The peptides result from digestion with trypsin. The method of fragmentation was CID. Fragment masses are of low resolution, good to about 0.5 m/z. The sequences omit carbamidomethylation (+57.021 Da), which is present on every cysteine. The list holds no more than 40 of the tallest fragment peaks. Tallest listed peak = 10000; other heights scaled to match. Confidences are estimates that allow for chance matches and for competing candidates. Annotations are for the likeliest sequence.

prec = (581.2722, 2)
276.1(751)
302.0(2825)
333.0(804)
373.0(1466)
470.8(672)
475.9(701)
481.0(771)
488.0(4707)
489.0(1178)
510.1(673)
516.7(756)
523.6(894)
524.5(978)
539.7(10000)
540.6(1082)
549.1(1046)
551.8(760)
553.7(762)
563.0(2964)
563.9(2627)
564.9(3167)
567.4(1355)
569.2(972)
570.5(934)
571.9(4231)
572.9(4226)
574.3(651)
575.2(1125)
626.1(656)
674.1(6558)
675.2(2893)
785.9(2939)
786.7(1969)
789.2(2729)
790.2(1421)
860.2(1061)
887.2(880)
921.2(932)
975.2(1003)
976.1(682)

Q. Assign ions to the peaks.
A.
m/z 276.1: y2 +TR
m/z 674.1: y6
m/z 789.2: y7 +D
m/z 860.2: y8 +A
m/z 975.2: y9 +D
m/z 523.6: y10 2+ +A
m/z 302.0: b3 +DAD
m/z 373.0: b4 +A
m/z 488.0: b5 +D
m/z 571.9: parent-H2O 2+
m/z 489.0: b5 isotope
m/z 675.2: y6 isotope
m/z 790.2: y7 isotope
m/z 976.1: y9 isotope

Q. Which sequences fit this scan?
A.
#1 DADADPTSLTR | high

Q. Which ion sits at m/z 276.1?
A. The annotation at m/z 276.1 is y2, which stands for the last 2 residues (TR), charge 1+.

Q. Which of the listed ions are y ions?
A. y2, y6, y7, y8, y9 and y10.